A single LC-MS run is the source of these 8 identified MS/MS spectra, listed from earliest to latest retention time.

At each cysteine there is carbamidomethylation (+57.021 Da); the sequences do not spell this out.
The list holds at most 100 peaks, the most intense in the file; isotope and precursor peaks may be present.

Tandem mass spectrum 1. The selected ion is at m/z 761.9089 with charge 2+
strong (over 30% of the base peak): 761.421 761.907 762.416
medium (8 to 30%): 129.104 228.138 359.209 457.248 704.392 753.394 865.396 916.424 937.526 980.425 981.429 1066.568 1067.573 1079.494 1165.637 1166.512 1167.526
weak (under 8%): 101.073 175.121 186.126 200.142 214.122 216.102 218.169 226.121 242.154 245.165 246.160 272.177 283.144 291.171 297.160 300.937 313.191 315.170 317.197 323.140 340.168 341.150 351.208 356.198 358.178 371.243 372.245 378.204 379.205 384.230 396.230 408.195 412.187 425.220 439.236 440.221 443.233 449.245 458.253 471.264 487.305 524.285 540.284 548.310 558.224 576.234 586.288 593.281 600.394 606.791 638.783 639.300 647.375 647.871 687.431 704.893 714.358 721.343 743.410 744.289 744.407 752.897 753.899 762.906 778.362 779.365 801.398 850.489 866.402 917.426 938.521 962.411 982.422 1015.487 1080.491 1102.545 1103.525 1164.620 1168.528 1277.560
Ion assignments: 175.12 = y1 +R, 359.21 = y3 +PS, 487.31 = y4 +K, 600.39 = y5 +I, 687.43 = y6 +S, 850.49 = y7 +Y, 937.53 = y8 +S, 1066.57 = y9 +E, 1165.64 = y10 +V, 647.38 = y11++ +K, 704.39 = y12++ +N, 358.18 = b3 +DNK, 457.25 = b4 +V, 586.29 = b5 +E, 340.17 = b3-H2O, 341.15 = b3-NH3, 439.24 = b4-H2O, 440.22 = b4-NH3, 752.90 = precursor-H2O++, 753.39 = precursor-NH3++, 761.91 = precursor++, 313.19 = KPS internal, 471.26 = NKVE internal, 458.25 = b4 isotope, 647.87 = y11++ isotope, 704.89 = y12++ isotope, 753.90 = precursor-NH3++ isotope, 1067.57 = y9 isotope
Ranked matches:
1. DNKVESYSIKPSR (prob. 99%)
Molecular formula: C65H107N19O23
Error: +16.1 ppm
Cleavages seen: 11 of 12
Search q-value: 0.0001
Measured neutral mass: 1521.803 Da
Looks chimeric with: GGIQSVDSGQM[Oxidation]EAAR, 2+, precursor 761.36. Ions: 228.14 = b3, 246.16 = y2, 317.20 = y3, 356.20 = b4, 443.23 = b5, 593.28 = y5, 721.34 = y6, 778.36 = y7, 865.40 = y8, 980.43 = y9, 1079.49 = y10

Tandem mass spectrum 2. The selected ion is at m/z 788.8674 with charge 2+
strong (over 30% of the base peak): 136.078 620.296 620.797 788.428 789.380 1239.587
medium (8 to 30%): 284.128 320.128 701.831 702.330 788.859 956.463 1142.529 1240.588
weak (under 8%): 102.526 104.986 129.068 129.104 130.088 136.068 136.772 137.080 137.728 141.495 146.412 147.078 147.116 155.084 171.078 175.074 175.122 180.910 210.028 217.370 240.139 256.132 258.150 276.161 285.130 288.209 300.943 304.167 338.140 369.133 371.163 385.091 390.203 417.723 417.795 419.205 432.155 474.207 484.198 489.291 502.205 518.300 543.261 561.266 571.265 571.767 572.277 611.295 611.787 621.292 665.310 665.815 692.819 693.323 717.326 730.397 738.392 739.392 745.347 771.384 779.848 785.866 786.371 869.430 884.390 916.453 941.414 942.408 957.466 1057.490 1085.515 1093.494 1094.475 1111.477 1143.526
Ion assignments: 147.12 = y1 +K, 276.16 = y2 +E, 390.20 = y3 +N, 518.30 = y4 +K, 738.39 = y6 +GY, 869.43 = y7 +M, 956.46 = y8 +S, 1085.52 = y9 +E, 543.26 = y9++, 1142.53 = y10 +G, 571.77 = y10++, 1239.59 = y11 +P, 620.30 = y11++, 701.83 = y12++ +Y, 745.35 = y13++ +S, 175.07 = b2 +SS, 338.14 = b3 +Y, 129.10 = y1-H2O, 130.09 = y1-NH3, 258.15 = y2-H2O, 611.30 = y11-H2O++, 611.79 = y11-NH3++, 692.82 = y12-H2O++, 320.13 = b3-H2O, 474.21 = b5-H2O, 147.08 = a2, 779.85 = precursor-H2O++, 788.86 = precursor++, 155.08 = PG internal, 284.13 = PGE internal, 371.16 = PGES internal, 502.21 = PGESM internal, 136.08 = immonium Y, 137.08 = immonium Y isotope, 285.13 = PGE internal isotope, 620.80 = y11++ isotope, 693.32 = y12-H2O++ isotope, 702.33 = y12++ isotope, 739.39 = y6 isotope, 957.47 = y8 isotope, 1143.53 = y10 isotope, 1240.59 = y11 isotope
Ranked matches:
1. SSYPGESMGYKNEK (prob. 90%)
Molecular formula: C67H101N17O25S
Error: +20.7 ppm
Cleavages seen: 12 of 13
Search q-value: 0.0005
Measured neutral mass: 1575.720 Da

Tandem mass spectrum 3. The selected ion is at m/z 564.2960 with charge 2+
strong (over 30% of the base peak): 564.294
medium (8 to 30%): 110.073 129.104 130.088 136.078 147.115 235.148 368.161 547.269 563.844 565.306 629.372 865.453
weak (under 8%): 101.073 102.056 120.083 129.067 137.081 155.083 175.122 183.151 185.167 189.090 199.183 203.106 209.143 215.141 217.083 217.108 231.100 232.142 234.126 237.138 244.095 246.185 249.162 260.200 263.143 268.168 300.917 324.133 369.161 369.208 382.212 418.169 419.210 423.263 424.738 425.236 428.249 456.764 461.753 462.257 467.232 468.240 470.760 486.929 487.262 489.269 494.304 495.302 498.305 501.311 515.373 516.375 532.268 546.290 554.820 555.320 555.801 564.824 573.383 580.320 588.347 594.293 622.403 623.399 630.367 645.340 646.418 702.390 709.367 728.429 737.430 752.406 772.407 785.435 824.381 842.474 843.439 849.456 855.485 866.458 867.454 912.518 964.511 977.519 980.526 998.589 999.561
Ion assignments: 147.12 = y1 +K, 246.19 = y2 +V, 501.31 = y5 +PGT, 588.35 = y6 +S, 702.39 = y7 +N, 865.45 = y8 +Y, 263.14 = b2 +YV, 129.10 = y1-H2O, 130.09 = y1-NH3, 235.15 = a2, 564.29 = precursor++, 136.08 = immonium Y, 137.08 = immonium Y isotope, 866.46 = y8 isotope, 867.45 = y8 2nd isotope
Ranked matches:
1. YVYNSPGTVK (prob. 99%)
Molecular formula: C52H78N12O16
Error: +10.3 ppm
Cleavages seen: 6 of 9
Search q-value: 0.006
Measured neutral mass: 1126.577 Da
Looks chimeric with: TEHVIEDQDKAYLK, 3+, precursor 563.63. Ions: 231.10 = b2, 260.20 = y2, 368.16 = b3, 423.26 = y3, 467.23 = b4, 494.30 = y4, 580.32 = b5, 622.40 = y5, 709.37 = b6, 737.43 = y6

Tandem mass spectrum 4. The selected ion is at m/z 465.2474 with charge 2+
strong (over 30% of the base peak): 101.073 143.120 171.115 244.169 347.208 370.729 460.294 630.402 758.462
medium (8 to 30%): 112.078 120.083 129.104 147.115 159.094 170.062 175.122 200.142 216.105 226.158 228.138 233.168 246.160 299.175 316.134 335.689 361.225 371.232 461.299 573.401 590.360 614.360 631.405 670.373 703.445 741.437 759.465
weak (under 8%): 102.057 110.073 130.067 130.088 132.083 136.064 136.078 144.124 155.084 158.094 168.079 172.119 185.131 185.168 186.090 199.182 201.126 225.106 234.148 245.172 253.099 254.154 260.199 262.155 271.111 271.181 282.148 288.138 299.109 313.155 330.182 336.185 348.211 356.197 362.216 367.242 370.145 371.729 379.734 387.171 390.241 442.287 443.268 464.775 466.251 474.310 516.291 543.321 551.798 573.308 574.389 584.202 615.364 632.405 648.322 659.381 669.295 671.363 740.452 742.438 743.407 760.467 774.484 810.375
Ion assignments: 147.12 = y1 +K, 244.17 = y2 +P, 543.32 = y5 +LAD, 614.36 = y6 +A, 743.41 = y7 +E, 316.13 = b2 +WE, 387.17 = b3 +A, 129.10 = y1-H2O, 130.09 = y1-NH3, 226.16 = y2-H2O, 288.14 = a2, 102.06 = immonium E, 159.09 = immonium W, 245.17 = y2 isotope, 615.36 = y6 isotope
Ranked matches:
1. WEALADPK (prob. 90%)
Molecular formula: C43H64N10O13
Error: +15.9 ppm
Cleavages seen: 5 of 7
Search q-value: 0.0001
Measured neutral mass: 928.480 Da
Looks chimeric with: AVQGILTAR, 2+, precursor 464.79. Ions: 171.12 = b2, 175.12 = y1, 246.16 = y2, 299.18 = b3, 347.21 = y3, 356.20 = b4, 460.29 = y4, 630.40 = y6, 758.46 = y7

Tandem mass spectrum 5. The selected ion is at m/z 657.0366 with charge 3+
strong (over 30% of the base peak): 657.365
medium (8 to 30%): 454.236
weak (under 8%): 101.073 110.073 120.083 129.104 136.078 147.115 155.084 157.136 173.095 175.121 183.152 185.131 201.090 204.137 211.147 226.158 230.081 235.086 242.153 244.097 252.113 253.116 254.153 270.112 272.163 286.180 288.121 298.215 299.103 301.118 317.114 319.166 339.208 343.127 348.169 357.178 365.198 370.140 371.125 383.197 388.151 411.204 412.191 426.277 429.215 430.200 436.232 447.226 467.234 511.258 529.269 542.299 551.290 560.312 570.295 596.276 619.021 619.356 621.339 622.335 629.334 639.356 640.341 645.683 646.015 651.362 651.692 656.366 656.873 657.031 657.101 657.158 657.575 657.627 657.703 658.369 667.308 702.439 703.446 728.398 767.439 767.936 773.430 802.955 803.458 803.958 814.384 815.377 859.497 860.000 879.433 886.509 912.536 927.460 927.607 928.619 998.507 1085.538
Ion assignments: 175.12 = y1 +R, 702.44 = y6, 767.44 = y13++, 802.96 = y14++ +A, 859.50 = y15++ +I, 619.02 = y16+++ +H, 252.11 = b2 +NH, 365.20 = b3 +I, 436.23 = b4 +A, 235.09 = b2-NH3, 348.17 = b3-NH3, 651.36 = precursor-NH3+++, 657.03 = precursor+++, 110.07 = immonium H, 120.08 = immonium F, 136.08 = immonium Y, 253.12 = b2 isotope, 619.36 = y16+++ isotope, 651.69 = precursor-NH3+++ isotope, 703.45 = y6 isotope, 767.94 = y13++ isotope, 803.46 = y14++ isotope, 803.96 = y14++ 2nd isotope, 860.00 = y15++ isotope
Ranked matches:
1. NHIASIENYPKPGIIFR (prob. 90%)
Molecular formula: C91H141N25O24
Error: +15.1 ppm
Cleavages seen: 6 of 16
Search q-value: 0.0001
Measured neutral mass: 1968.088 Da

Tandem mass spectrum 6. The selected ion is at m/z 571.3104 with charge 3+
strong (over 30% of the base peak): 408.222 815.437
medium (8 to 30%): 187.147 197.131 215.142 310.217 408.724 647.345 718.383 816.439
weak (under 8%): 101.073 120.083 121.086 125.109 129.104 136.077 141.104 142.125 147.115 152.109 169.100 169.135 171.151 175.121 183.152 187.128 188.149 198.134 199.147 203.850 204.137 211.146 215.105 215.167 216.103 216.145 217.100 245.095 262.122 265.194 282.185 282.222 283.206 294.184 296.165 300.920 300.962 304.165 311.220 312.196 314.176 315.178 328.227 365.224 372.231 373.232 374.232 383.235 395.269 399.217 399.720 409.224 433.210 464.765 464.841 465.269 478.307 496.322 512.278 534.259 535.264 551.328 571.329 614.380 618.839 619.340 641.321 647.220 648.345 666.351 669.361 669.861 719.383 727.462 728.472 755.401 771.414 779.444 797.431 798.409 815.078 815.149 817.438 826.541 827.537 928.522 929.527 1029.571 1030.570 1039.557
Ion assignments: 175.12 = y1 +R, 304.17 = y2 +E, 433.21 = y3 +E, 534.26 = y4 +T, 647.35 = y5 +I, 215.14 = b2 +LT, 197.13 = b2-H2O, 512.28 = b5-NH3, 187.15 = a2, 310.22 = LIT-H2O internal, 328.23 = LIT internal, 188.15 = a2 isotope, 198.13 = b2-H2O isotope, 216.15 = b2 isotope, 311.22 = LIT-H2O internal isotope, 535.26 = y4 isotope, 648.35 = y5 isotope
Ranked matches:
1. LTEKGHDIGLITEER at M+1 (prob. 90%)
Molecular formula: C73H123N21O26
Cleavages seen: 6 of 14
Measured neutral mass: 1710.909 Da (M+1 peak)

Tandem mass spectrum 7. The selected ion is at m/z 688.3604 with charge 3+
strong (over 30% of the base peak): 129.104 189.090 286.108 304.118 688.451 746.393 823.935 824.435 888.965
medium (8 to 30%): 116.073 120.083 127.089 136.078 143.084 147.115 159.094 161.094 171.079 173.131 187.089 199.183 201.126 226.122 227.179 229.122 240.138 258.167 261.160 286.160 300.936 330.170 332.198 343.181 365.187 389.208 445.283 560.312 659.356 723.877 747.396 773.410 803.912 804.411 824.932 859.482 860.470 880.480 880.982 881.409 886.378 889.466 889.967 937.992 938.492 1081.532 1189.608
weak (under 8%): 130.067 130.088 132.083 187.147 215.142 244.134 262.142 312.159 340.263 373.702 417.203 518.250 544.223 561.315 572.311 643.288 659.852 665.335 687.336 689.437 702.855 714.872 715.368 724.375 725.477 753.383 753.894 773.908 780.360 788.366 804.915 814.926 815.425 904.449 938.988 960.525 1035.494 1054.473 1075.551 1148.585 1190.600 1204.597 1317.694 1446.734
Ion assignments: 147.12 = y1 +K, 262.14 = y2 +D, 702.86 = y13++, 753.38 = y14++ +T, 803.91 = y15++ +T, 888.97 = y17++ +GI, 286.16 = b2 +VW, 343.18 = b3 +G, 129.10 = y1-H2O, 130.09 = y1-NH3, 244.13 = y2-H2O, 258.17 = a2, 159.09 = immonium W, 804.41 = y15++ isotope, 804.92 = y15++ 2nd isotope, 889.47 = y17++ isotope, 889.97 = y17++ 2nd isotope
Ranked matches:
1. VWGITTGTDDERITAAIDK at M+1 (prob. 85%)
Molecular formula: C89H144N24O32
Cleavages seen: 7 of 18
Measured neutral mass: 2062.059 Da (M+1 peak)
Looks chimeric with: HYNEVQDVSLTDDDFLR, 3+, precursor 689.33. Ions: 544.22 = b4, 643.29 = b5, 665.34 = y5, 780.36 = y6, 881.41 = y7, 886.38 = b7, 1081.53 = y9

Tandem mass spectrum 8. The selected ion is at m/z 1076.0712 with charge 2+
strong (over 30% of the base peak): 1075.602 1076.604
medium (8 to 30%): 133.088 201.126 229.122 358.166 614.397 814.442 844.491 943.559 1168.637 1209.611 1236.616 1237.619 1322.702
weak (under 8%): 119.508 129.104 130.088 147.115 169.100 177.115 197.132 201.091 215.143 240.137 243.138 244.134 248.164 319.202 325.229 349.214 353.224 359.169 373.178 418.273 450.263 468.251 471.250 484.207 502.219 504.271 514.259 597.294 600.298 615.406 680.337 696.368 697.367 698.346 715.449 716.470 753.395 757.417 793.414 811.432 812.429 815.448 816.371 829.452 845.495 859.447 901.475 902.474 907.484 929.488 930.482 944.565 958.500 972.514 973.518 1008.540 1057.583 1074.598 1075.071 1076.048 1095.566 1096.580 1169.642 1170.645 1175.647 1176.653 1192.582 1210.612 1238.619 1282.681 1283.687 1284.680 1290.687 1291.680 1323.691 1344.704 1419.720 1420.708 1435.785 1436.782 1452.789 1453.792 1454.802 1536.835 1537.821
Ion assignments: 147.12 = y1 +K, 248.16 = y2 +T, 349.21 = y3 +T, 450.26 = y4 +T, 907.48 = y8, 1008.54 = y9 +T, 1095.57 = y10 +S, 1209.61 = y11 +N, 1322.70 = y12 +L, 1435.79 = y13 +L, 1536.84 = y14 +T, 244.13 = b3 +TAA, 373.18 = b4 +E, 502.22 = b5 +E, 829.45 = b8 +LTL, 129.10 = y1-H2O, 130.09 = y1-NH3, 1192.58 = y11-NH3, 484.21 = b5-H2O, 597.29 = b6-H2O, 698.35 = b7-H2O, 811.43 = b8-H2O, 812.43 = b8-H2O isotope, 1210.61 = y11 isotope, 1436.78 = y13 isotope
Ranked matches:
1. TAAEELTLLNSTTDQLTTTK (prob. 99%)
Molecular formula: C90H155N23O37
Error: +15.1 ppm
Cleavages seen: 14 of 19
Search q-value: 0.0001
Measured neutral mass: 2150.128 Da

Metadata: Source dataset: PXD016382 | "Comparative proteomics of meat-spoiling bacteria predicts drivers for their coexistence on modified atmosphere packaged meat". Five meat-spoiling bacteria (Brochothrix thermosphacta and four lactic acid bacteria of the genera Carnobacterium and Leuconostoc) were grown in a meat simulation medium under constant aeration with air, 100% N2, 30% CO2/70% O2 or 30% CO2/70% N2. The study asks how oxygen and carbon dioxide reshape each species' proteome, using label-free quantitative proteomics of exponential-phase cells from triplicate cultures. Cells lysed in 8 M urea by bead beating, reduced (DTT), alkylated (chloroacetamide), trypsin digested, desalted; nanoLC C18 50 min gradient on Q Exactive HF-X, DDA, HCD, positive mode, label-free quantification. Experimental condition: material: bacterial cells; medium: meat simulation medium; time: exponential growth phase. Digestion was done with trypsin. The measurements used Q Exactive HF-X as the mass spectrometer and HCD for fragmentation.